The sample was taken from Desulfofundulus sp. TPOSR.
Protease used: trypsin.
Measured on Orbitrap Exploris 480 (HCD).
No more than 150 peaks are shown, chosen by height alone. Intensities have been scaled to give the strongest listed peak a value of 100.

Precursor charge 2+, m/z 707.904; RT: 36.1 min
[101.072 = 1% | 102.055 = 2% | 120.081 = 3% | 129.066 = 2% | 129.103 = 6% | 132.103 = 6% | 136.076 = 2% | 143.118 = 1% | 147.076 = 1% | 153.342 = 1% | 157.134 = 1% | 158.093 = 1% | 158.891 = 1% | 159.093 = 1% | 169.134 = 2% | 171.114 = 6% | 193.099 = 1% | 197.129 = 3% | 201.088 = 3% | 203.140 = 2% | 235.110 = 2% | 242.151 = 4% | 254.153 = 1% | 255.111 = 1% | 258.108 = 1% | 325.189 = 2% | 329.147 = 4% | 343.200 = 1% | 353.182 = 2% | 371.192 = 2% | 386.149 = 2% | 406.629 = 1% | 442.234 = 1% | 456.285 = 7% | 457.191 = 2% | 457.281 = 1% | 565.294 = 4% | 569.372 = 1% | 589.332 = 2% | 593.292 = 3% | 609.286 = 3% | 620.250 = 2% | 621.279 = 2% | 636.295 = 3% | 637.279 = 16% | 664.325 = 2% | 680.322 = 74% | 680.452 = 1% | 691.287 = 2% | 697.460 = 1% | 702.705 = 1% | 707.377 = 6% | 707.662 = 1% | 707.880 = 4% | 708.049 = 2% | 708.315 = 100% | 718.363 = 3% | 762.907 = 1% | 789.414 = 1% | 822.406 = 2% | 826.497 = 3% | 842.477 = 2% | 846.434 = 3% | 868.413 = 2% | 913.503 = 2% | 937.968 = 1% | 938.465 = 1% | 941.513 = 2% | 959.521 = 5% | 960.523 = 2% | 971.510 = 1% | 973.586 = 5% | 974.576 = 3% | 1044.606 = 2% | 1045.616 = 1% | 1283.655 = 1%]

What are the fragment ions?
132.103 y(1)
203.140 y(2)
456.285 y(5)
569.372 y(6)
697.460 y(7)
826.497 y(8)
973.586 y(9)
1044.606 y(10)
171.114 b(2)
242.151 b(3)
371.192 b(4)
442.234 b(5)
846.434 b(8)
959.521 b(9)
353.182 b(4)-H2O
941.513 b(9)-H2O
143.118 a(2)
343.200 a(4)
254.153 PVG internal
258.108 GAE internal
325.189 PVGA internal
329.147 GAEA internal
102.055 immonium E
120.081 immonium F
960.523 b(9) iso1
1045.616 y(10) iso1

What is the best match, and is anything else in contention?
LGAEAFEKLPVGAI
Conf.: secure, 99%

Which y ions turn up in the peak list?
y1, y2, y5, y6, y7, y8, y9 and y10.

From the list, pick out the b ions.
b2, b3, b4, b5, b8 and b9.

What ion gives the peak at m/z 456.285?
You are looking at y(5) at m/z 456.285, which corresponds to the last 5 residues (PVGAI), charge 1+.